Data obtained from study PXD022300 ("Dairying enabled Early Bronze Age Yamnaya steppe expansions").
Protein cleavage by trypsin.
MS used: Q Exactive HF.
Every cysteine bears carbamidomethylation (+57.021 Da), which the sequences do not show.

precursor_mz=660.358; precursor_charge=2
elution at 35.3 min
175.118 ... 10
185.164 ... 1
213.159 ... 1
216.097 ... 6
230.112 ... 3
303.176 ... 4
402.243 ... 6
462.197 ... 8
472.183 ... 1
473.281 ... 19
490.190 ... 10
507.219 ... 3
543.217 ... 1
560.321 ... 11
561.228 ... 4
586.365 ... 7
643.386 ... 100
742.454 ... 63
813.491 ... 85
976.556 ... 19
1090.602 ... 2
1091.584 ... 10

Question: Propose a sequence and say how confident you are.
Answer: GATNYAVGLAVQR
Conf.: firm

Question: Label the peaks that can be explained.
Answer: 175.118: y1 | 303.176: y2 | 402.243: y3 | 473.281: y4 | 586.365: y5 | 643.386: y6 | 742.454: y7 | 813.491: y8 | 976.556: y9 | 1090.602: y10 | 230.112: b3 | 507.219: b5 | 490.190: b5-17 | 561.228: b6-17 | 216.097: internal TN